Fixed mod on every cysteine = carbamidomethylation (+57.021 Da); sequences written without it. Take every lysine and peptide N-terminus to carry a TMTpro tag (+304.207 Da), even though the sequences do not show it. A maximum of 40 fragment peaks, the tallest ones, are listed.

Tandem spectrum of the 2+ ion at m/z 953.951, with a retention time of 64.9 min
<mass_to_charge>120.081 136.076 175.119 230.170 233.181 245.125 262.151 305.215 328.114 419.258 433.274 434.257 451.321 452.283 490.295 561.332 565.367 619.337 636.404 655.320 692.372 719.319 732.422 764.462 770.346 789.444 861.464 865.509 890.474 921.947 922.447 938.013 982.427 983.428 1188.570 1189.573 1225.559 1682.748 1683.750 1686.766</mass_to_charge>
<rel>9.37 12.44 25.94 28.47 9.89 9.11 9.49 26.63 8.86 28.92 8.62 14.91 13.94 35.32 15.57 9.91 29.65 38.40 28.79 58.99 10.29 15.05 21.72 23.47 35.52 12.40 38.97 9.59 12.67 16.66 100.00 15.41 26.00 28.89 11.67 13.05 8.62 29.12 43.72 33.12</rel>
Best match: NAEIEPDDYFM[+15.9949]SR [strong]
Mods: oxidation on M11 | Calculated mass: 1905.8739 Da | Source protein: Nuclease EXOG, mitochondrial (EXOG, Q9Y2C4) | Protein positions: 334-346 | Protein's organism: Homo sapiens | Residues whose order the peaks leave open: P6-D8, Y9-M11
Ions assigned:
120.08 → immonium F
136.08 → immonium Y
175.12 → y1
245.13 → y2-NH3
262.15 → y2
305.22 → intact tag
328.11 → PDD internal
419.26 → b1
490.30 → b2
619.34 → b3
655.32 → y5-CH4SO
719.32 → y5
732.42 → b4
770.35 → y6-CH4SO
861.46 → b5
921.95 → parent-CH4SO^2
982.43 → y8-CH4SO
983.43 → y8-CH4SO iso1
1188.57 → b8
1189.57 → b8 iso1

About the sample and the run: The sample: organism: Homo sapiens; influenza A virus; strain: A549; material: cells; fraction: F14. The peptides come from proteins digested with trypsin. Fragment ions were generated by HCD.